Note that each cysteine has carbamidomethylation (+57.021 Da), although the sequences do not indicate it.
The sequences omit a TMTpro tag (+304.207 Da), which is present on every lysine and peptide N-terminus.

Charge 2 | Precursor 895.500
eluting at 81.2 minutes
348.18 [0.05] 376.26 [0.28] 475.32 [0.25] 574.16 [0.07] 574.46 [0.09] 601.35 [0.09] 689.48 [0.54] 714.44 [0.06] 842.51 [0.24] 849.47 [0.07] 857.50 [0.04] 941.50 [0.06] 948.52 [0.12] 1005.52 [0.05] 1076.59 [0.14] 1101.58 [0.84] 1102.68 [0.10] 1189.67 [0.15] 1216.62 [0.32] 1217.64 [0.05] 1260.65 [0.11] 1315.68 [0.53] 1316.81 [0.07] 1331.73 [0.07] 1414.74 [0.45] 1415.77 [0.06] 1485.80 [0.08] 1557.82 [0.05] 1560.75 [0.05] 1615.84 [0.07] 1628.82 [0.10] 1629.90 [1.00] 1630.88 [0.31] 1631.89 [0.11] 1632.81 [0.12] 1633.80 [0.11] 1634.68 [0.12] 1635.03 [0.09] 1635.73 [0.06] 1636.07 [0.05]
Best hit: AVVDCVGALAAGNLR
Conf.: 0.99
Formula: C70[13C]7H133N21[15N]2O23S | Calculated monoisotopic mass: 1788.9841 Da | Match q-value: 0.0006 | Organism: Streptomyces formicae | Neutral mass: 1788.985 Da | Termini: one end was not made by the enzyme
What each peak is: 1101.58 [y11], 689.48 [b4], 1315.68 [y13], 1414.74 [y14], 1216.62 [y12], 376.26 [b1], 475.32 [b2], 842.51 [y9], 1189.67 [b9], 1076.59 [b8], 948.52 [b6], 1260.65 [b10], 1102.68 [y11 isotope], 601.35 [y6], 574.46 [b3], 1485.80 [b13-NH3], 849.47 [b5], 1615.84 [b14], 1316.81 [y13 isotope], 1331.73 [b11], 1415.77 [y14 isotope], 941.50 [y10], 714.44 [y7], 1217.64 [y12 isotope], 348.18 [a1], 1005.52 [b7]

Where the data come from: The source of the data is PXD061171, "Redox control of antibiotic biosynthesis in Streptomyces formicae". Sample species: Streptomyces formicae. Recorded for this sample: material: whole-cell biomass; medium: SFM agar; time: 5 days growth. The enzyme used for digestion was trypsin. Spectra from Orbitrap Eclipse, fragmentation method CID. Fragments were measured at unit resolution, so match them within 0.5 m/z.